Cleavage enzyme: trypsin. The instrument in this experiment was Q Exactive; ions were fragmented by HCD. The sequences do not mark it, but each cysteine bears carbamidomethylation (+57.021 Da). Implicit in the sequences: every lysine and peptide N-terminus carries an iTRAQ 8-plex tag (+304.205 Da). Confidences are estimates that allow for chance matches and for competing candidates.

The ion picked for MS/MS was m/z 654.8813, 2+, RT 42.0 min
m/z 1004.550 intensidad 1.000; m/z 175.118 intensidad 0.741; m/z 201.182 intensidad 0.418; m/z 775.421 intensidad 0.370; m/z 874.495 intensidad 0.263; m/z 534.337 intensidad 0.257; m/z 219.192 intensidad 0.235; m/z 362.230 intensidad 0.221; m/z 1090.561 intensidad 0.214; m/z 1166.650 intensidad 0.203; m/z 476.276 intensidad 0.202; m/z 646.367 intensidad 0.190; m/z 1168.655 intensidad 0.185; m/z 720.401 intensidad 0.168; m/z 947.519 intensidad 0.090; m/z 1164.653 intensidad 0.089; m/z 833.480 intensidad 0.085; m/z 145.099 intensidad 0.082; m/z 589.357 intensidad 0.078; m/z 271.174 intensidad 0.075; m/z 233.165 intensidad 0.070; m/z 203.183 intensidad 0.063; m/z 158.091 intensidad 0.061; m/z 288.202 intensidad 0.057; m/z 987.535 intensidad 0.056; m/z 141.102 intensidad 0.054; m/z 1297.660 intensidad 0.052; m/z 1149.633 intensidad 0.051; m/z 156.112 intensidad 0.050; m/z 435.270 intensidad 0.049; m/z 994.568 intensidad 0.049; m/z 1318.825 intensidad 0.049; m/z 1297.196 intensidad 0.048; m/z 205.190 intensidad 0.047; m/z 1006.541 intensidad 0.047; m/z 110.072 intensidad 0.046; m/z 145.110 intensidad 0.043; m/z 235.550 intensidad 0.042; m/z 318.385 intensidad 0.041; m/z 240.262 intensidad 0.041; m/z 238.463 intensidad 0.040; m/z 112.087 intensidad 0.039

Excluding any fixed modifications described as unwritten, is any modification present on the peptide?
Negative.

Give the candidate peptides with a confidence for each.
  GNLGEVFIR, 99%

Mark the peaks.
175.118 -> y1 | 775.421 -> b5 | 874.495 -> b6 | 534.337 -> y4 | 362.230 -> b1 | 476.276 -> b2 | 646.367 -> p-NH3^2 | 720.401 -> y6 | 947.519 -> y8 | 833.480 -> y7 | 589.357 -> b3 | 271.174 -> y2-NH3 | 158.091 -> y1-NH3 | 288.202 -> y2 | 435.270 -> y3 | 112.087 -> Imm-R-NH3

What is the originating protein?
Sm protein F (PCOR1329_LOCUS50630, A0ABN9UQ88, Prorocentrum cordatum), residues 77 to 85.

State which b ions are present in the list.
b1, b2, b3, b5 and b6.